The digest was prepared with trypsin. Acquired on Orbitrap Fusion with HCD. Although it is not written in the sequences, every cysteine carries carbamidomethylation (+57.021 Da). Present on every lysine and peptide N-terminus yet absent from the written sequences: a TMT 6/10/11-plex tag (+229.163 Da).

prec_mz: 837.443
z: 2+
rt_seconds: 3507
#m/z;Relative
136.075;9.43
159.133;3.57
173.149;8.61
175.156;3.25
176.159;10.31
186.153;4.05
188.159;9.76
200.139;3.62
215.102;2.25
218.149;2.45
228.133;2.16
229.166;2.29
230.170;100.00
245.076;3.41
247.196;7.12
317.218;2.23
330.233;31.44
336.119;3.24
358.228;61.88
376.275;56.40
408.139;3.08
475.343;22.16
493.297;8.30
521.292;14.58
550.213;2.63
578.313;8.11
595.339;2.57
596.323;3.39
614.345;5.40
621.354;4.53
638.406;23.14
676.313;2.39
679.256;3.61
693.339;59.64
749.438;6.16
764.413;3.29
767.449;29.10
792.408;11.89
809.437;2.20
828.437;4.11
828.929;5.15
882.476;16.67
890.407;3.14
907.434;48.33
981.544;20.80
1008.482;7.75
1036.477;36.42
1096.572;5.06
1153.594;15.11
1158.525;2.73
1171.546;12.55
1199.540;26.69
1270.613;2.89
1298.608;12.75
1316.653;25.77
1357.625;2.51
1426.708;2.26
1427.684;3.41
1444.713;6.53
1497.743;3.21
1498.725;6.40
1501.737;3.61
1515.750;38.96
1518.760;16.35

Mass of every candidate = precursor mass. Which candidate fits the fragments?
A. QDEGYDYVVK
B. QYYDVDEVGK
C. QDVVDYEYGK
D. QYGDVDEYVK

Option D: QYGDVDEYVK.

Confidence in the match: very high
Peak identities: tag ion 230.170, b1 358.228, b4 693.339, y1 376.275, b6 907.434, b7 1036.477, a1 330.233, y4 767.449, b8 1199.540, y9 1316.653, y3 638.406, y2 475.343, y6 981.544, y5 882.476, y8 1153.594, b2 521.292, b9 1298.608, a8 1171.546, b5 792.408, Imm-Y 136.075, a2 493.297, b3 578.313, a7 1008.482, y4-H2O 749.438, parent-NH3^2+ 828.929, y7 1096.572, parent-H2O^2+ 828.437, int DE 245.076, a5 764.413, int YGD 336.119, b6-NH3 890.407, int DEY 408.139, a9 1270.613, b4-NH3 676.313, int DV 215.102